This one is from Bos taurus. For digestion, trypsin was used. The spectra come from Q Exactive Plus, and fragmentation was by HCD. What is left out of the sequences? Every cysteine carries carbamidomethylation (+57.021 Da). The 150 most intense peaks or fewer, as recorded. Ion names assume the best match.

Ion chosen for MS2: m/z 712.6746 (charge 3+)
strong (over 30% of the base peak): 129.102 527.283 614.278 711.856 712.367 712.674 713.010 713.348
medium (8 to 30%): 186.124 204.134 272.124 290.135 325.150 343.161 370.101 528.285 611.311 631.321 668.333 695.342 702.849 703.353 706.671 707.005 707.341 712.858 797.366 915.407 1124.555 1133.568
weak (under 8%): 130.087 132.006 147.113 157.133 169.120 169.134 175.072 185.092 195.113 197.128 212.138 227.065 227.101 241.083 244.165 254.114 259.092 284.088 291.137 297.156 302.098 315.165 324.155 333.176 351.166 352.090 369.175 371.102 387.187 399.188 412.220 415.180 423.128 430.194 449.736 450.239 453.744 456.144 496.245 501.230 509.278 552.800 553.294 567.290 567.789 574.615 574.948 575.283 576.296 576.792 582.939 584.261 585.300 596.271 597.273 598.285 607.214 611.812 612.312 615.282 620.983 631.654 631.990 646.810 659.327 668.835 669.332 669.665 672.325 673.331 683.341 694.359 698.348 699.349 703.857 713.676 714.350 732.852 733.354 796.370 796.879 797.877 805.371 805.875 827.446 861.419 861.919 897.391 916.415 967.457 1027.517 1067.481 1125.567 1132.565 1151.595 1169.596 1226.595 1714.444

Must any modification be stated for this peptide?
No, there is none to report.

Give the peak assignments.
147.113 [y1], 204.134 [y2], 333.176 [y3], 527.283 [y5], 449.736 [y9 2+], 1027.517 [y10], 1124.555 [y11], 611.311 [y12 2+], 668.333 [y14 2+], 732.852 [y15 2+], 797.366 [y16 2+], 861.419 [y17 2+], 612.312 [y18 3+], 631.321 [y19 3+], 669.665 [y20 3+], 302.098 [b3], 415.180 [b4], 672.325 [b6], 915.407 [b9], 805.371 [b16 2+], 129.102 [y1-H2O], 130.087 [y1-NH3], 186.124 [y2-H2O], 315.165 [y3-H2O], 412.220 [y4-H2O], 509.278 [y5-H2O], 695.342 [y7-H2O], 659.327 [y14-H2O 2+], 227.065 [b2-H2O], 284.088 [b3-H2O], 897.391 [b9-H2O], 796.370 [b16-H2O 2+], 387.187 [a4], 706.671 [p-H2O 3+], 712.674 [p 3+], 324.155 [int PPE], 598.285 [int PEGKGE], 450.239 [y9 2+ iso1], 528.285 [y5 iso1], 611.812 [y12 2+ iso1], 631.654 [y19 3+ iso1], 631.990 [y19 3+ iso2], 668.835 [y14 2+ iso1], 669.332 [y14 2+ iso2], 707.005 [p-H2O 3+ iso1], 707.341 [p-H2O 3+ iso2], 713.010 [p 3+ iso1], 713.348 [p 3+ iso2], 713.676 [p 3+ iso3], 733.354 [y15 2+ iso1], 796.879 [b16-H2O 2+ iso1], 805.875 [b16 2+ iso1], 861.919 [y17 2+ iso1], 916.415 [b9 iso1], 1125.567 [y11 iso1]

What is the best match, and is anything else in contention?
EDGLKEEGGPPEGKGEPPEGK
Posterior probability: 0.99